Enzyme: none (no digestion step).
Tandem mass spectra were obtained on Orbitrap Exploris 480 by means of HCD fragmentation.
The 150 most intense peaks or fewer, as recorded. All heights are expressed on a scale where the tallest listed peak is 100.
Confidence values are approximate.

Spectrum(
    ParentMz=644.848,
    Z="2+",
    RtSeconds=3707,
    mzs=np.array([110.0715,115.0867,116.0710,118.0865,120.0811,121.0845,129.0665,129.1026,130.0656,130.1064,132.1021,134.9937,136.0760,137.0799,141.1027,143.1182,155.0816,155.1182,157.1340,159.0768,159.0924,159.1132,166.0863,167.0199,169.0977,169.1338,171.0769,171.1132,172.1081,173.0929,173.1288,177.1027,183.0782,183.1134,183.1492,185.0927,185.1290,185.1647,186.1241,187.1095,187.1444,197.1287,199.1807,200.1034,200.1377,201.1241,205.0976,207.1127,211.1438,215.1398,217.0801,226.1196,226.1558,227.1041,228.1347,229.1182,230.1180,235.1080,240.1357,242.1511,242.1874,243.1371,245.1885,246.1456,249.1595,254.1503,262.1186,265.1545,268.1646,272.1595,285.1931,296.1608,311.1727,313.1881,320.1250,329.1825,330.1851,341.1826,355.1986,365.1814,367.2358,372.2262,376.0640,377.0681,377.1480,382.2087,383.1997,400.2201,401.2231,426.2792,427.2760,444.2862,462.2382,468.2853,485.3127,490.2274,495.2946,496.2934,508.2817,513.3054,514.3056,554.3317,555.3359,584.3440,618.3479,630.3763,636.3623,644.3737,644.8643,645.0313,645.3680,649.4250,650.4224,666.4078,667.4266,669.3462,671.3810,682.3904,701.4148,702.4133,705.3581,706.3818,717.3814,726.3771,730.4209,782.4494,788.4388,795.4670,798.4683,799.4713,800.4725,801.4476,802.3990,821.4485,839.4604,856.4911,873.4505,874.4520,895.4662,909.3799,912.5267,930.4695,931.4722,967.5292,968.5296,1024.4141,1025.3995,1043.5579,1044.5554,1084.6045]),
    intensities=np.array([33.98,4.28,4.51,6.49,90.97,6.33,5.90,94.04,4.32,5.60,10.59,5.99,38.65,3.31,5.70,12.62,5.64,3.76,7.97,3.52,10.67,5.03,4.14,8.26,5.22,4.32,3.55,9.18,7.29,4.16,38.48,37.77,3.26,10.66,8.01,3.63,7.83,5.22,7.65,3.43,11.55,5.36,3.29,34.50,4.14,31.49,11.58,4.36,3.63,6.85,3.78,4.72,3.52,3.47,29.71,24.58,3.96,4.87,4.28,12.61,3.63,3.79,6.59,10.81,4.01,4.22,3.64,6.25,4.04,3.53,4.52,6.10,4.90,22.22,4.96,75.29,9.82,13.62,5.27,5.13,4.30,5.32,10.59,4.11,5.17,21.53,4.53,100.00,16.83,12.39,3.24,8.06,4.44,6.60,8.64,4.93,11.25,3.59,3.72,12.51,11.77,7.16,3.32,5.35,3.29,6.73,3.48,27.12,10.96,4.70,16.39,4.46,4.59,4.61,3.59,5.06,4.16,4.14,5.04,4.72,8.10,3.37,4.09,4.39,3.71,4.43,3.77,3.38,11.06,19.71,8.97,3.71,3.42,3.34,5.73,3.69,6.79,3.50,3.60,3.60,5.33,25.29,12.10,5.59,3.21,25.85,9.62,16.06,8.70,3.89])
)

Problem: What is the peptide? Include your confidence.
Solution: GFGDLKSPAGLQV (99%)

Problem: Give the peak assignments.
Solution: 118.09 [y1], 120.08 [immonium F], 121.08 [immonium F 13C], 177.10 [a2], 205.10 [b2], 226.12 [int(PAG)], 228.13 [y2-H2O], 229.12 [y2-NH3], 242.15 [int(AGL)], 246.15 [y2], 262.12 [b3], 313.19 [int(KSP)], 320.13 [int(FGD)], 377.15 [b4], 462.24 [a5], 490.23 [b5], 584.34 [y6], 671.38 [y7], 705.36 [b7], 782.45 [y8-NH3], 799.47 [y8], 800.47 [y8 13C], 873.45 [b9], 874.45 [b9 13C], 930.47 [b10], 931.47 [b10 13C], 1043.56 [b11], 1044.56 [b11 13C], 1084.60 [y11]

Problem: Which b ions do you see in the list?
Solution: b2, b3, b4, b5, b7, b9, b10 and b11.

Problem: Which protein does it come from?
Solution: Elongation factor 1-beta (EEF1B2, P24534, Homo sapiens), residues 2 to 14.

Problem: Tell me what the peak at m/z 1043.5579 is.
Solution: m/z 1043.5579 is identified as b11, representing the first 11 residues (GFGDLKSPAGL), charge 1+.